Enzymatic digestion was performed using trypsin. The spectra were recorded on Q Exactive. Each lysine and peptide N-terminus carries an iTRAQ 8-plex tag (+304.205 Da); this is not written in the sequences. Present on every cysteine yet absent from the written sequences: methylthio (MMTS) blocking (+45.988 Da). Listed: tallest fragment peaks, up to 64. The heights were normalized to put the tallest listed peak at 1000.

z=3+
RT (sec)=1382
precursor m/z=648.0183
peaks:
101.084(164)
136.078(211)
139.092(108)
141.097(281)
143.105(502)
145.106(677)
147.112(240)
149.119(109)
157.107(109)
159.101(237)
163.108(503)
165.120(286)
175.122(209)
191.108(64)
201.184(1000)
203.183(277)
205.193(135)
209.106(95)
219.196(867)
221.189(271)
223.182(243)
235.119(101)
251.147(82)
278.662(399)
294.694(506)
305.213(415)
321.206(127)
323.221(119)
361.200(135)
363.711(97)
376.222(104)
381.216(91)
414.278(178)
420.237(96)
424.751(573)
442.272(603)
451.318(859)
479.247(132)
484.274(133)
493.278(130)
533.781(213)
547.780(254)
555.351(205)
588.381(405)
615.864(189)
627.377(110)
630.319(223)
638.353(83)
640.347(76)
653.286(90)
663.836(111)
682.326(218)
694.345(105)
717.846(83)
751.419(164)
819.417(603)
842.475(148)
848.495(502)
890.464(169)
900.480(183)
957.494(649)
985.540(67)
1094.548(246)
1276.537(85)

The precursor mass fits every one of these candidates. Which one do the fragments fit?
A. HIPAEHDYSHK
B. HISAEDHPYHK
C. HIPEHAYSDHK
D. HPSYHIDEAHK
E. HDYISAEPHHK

B

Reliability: 0.99
Peak identities: {"451.32": "y1", "588.38": "y2", "294.69": "y2++", "376.22": "y3++", "848.50": "y4", "424.75": "y4++", "985.54": "y5", "493.28": "y5++", "694.35": "y9++", "442.27": "b1", "555.35": "b2", "842.48": "b5", "957.49": "b6", "479.25": "b6++", "1094.55": "b7", "547.78": "b7++", "414.28": "a1", "136.08": "Y immonium", "305.21": "intact tag"}